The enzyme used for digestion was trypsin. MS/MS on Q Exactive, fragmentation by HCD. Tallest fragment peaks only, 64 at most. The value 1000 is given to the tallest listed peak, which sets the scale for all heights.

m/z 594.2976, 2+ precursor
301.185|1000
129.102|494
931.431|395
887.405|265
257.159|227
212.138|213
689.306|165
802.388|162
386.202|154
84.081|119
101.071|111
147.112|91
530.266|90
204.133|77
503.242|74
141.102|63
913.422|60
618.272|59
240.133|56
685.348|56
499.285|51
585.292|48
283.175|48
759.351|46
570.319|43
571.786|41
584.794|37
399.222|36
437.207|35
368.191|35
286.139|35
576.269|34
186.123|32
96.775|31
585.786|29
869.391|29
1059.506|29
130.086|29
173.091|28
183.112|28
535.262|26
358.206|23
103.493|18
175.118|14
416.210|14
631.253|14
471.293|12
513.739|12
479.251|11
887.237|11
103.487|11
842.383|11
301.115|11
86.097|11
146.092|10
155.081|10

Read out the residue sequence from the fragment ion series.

The precursor at m/z 594.2976, charge 2+, has a neutral mass of 1186.581 Da.

With water plus a proton (19.018) as the starting point, the y ladder from the C-terminus reads:
y1 147.112: +128.094 = K
y2 204.133: +57.021 = G
y3 301.185: +97.052 = P
y4 416.210: +115.025 = D
y5 503.242: +87.032 = S
y6 618.272: +115.030 = D
y7 689.306: +71.034 = A
y8 802.388: +113.082 = L/I
y9 931.431: +129.043 = E
From the last y ion to the whole peptide (MH+): 256.16 = maybe K + Q; order not shown

b series (read from the N-terminus; start 1.007, a proton):
b2 257.159: +256.152 = maybe K + Q; order not shown
b3 386.202: +129.043 = E
b4 499.285: +113.083 = L/I
b5 570.319: +71.034 = A
b6 685.348: +115.029 = D
b8 887.405: +202.057 = maybe D + S; order not shown
From the last b ion to the whole peptide (MH+, less water): 282.17 = a gap that this step does not resolve

Together the steps give [gap 256.152]ELADSDPGK, with each open stretch written as its mass. Read L as L or I.

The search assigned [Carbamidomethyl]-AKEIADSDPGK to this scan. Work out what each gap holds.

256.152 = [Carbamidomethyl]-AK (calculated 256.154)
The whole peptide comes to 1186.583 Da, against 1186.581 measured.

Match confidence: 0.85
Ions assigned:
immonium K-NH3 84.081
immonium L/I 86.097
a1 101.071
y1-H2O 129.102
y1-NH3 130.086
y1 147.112
internal PG 155.081
y2-H2O 186.123
y2 204.133
b2-NH3 240.133
b2 257.159
y3-H2O 283.175
y3 301.185
a3 358.206
b3-H2O 368.191
b3 386.202
y4 416.210
a4 471.293
b4 499.285
y5 503.242
y10++ 530.266
b5 570.319
p-H2O++ 585.292
p-NH3++ 585.786
y6 618.272
b6 685.348
y7 689.306
y8 802.388
b8-H2O 869.391
b8 887.405
y9-H2O 913.422
y9 931.431